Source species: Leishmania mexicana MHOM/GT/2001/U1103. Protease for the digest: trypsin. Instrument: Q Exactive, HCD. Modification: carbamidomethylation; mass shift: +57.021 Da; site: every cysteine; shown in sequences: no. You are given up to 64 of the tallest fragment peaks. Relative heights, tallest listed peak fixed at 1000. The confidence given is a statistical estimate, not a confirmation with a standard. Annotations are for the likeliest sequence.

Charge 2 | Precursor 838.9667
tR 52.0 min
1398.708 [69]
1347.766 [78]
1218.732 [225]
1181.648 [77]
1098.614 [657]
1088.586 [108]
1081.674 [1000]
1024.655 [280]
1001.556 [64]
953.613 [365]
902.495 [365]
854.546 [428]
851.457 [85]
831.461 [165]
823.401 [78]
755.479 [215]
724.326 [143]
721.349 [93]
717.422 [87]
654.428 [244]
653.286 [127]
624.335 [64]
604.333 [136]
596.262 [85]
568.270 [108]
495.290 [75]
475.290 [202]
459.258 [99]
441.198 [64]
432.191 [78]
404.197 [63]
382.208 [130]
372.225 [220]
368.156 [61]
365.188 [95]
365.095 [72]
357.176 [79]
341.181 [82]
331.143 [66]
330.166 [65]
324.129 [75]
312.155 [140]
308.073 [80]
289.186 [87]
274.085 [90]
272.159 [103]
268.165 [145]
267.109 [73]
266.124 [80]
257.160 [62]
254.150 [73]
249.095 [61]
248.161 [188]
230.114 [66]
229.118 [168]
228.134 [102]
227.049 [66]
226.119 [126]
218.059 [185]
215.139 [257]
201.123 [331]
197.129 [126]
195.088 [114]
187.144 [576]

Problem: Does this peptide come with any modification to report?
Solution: No, none.

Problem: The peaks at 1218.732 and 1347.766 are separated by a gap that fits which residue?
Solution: They sit 129.034 apart, and that matches glutamate (E) (residue mass 129.043).

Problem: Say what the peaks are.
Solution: 654.428 (y_6+) | 755.479 (y_7+ +T) | 854.546 (y_8+ +V) | 953.613 (y_9+ +V) | 1024.655 (y_10+ +A) | 1081.674 (y_11+ +G) | 1218.732 (y_12+ +H) | 1347.766 (y_13+ +E) | 229.118 (b_2+ +DI) | 330.166 (b_3+ +T) | 596.262 (b_5+ +EH) | 653.286 (b_6+ +G) | 724.326 (b_7+ +A) | 823.401 (b_8+ +V) | 257.160 (y_2-NH3+) | 312.155 (b_3-H2O+) | 441.198 (b_4-H2O+) | 201.123 (a_2+) | 568.270 (a_5+) | 187.144 (int. IT-CO) | 195.088 (int. HG) | 197.129 (int. PV) | 215.139 (int. IT) | 228.134 (int. GAV) | 266.124 (int. HGA) | 267.109 (int. EH) | 268.165 (int. PVA) | 324.129 (int. EHG) | 368.156 (int. TEH)

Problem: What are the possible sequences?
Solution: DITEHGAVVTPVALVR
Confidence: 99%

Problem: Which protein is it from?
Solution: Uncharacterized protein (LMXM_29_2390, E9B112), residues 355 to 370.

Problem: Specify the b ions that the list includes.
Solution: b2, b3, b5, b6, b7 and b8.